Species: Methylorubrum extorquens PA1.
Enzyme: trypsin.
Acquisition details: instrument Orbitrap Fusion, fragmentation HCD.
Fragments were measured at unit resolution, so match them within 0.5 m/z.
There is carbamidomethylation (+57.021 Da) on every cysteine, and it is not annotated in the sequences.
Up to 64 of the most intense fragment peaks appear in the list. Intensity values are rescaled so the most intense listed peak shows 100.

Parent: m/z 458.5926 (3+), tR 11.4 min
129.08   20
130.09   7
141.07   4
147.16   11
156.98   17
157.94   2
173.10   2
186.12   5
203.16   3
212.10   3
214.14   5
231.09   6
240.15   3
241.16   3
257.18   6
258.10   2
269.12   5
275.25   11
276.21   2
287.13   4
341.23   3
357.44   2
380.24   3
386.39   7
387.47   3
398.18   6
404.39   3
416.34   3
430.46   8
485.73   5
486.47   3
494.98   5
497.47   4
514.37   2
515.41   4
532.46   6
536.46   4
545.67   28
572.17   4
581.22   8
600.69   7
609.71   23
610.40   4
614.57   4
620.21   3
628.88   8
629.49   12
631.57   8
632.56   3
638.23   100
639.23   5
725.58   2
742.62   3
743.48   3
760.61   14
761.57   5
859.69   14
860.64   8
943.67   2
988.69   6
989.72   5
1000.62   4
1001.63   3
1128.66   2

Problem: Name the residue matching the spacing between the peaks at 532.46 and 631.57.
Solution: The peaks are 99.11 apart, matching valine (V) with residue mass 99.07.

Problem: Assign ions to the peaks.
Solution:
y12 2+ 638.23
y9 2+ 545.67
y11 2+ 609.71
a2 or y1-H2O 129.08
b2 156.98
y7 859.69
y6 760.61
y1 147.16
y2 275.25
y10 2+ 581.22
y12-H2O 2+ 628.88
y5 631.57
y7 iso1 860.64
y7 2+ 430.46
y4 532.46
y8 988.69
y8 2+ 494.98
y6 iso1 761.57
b3 214.14
y5 iso1 632.56
y3 404.39

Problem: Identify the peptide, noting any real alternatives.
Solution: VGGATEVEVKEKK (firm, 99%)

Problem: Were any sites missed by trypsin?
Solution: 2 left uncut: after K10 and K12.

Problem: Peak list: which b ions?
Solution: b2 and b3.

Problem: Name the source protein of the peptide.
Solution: Chaperonin GroEL (groEL, A0A1S1NYT7), residues 381 to 393 (not unique: other genes encoding it, 2).

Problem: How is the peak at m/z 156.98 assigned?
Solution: At m/z 156.98 the ion is b2, which denotes the first 2 residues (VG), charge 1+.